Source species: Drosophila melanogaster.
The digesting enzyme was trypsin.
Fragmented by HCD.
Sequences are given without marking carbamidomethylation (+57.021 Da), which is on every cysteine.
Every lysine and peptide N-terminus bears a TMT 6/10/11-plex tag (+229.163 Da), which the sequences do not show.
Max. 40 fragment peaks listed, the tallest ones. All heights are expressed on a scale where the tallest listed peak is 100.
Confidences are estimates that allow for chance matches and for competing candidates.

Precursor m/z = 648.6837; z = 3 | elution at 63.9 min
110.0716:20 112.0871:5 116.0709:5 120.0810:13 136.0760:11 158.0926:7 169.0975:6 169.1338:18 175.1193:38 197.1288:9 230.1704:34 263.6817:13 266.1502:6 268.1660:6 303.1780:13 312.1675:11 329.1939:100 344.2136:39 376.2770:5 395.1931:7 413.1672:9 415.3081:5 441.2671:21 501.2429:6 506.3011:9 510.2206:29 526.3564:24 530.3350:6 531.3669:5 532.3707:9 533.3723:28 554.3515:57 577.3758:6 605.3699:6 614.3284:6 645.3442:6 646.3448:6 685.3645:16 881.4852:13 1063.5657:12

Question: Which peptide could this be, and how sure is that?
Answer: NPIPPAEDPVALGDPGR (99%)

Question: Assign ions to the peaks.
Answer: y3 329.1939, b3 554.3515, b1 344.2136, y1 175.1193, cleaved tag 230.1704, int(PPAED) 510.2206, a3 526.3564, b2 441.2671, int(PV-CO) 169.1338, y7 685.3645, y9 881.4852, b8 1063.5657, y3-NH3 312.1675, int(PAED) 413.1672, int(PV) 197.1288, int(PPAE) 395.1931, y1-NH3 158.0926, int(PPA) 266.1502, int(PVA) 268.1660, y5 501.2429, int(PA) 169.0975, y6 614.3284, imm. R-NH3 112.0871